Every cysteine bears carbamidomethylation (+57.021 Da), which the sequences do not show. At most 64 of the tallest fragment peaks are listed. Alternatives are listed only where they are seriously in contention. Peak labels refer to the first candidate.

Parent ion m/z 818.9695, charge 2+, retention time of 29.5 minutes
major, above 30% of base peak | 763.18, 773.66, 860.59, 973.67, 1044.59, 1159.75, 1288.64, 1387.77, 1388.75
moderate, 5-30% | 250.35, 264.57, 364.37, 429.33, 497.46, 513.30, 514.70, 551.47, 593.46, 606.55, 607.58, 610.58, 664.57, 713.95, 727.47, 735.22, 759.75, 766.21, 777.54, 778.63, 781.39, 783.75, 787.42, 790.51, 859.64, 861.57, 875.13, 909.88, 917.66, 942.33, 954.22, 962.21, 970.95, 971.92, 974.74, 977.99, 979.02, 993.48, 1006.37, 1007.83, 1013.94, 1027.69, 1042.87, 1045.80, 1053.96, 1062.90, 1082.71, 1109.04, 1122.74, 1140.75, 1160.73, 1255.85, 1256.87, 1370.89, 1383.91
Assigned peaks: 250.35 -> b2; 364.37 -> y3-H2O; 497.46 -> y4; 593.46 -> b5; 610.58 -> y5; 664.57 -> b6; 773.66 -> y6; 777.54 -> b7; 778.63 -> b7 isotope; 860.59 -> y7; 861.57 -> y7 isotope; 973.67 -> y8; 974.74 -> y8 isotope; 1027.69 -> b9; 1044.59 -> y9; 1122.74 -> b10-H2O; 1140.75 -> b10; 1159.75 -> y10; 1160.73 -> y10 isotope; 1255.85 -> b11; 1256.87 -> b11 isotope; 1288.64 -> y11; 1370.89 -> y12-NH3; 1383.91 -> b12; 1387.77 -> y12; 1388.75 -> y12 isotope
Possible identities:
1. LK(+8)VEDALSYLDQVK(+8): 99%
Mods: a heavy SILAC label on K2 and a heavy SILAC label on K14 | Calculated mass: 1635.9054 Da | Error: +11.6 ppm | Explained intensity: 58% | Backbone bonds with an ion: 11 of 13 | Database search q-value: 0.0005 | Organism: Mus musculus | Measured neutral mass: 1635.924 Da | Order not shown by the fragments: L1-K2, V13-K14

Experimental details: Origin (species): Mus musculus. Conditions of this sample: material: embryonic stem cells; silac mix: empty vector IP (light) vs Tet1 FLAG IP (heavy). Proteolysis was carried out with trypsin. Instrument used: LTQ Orbitrap Velos. Fragmentation used: CID. Fragment masses are of low resolution, good to about 0.5 m/z.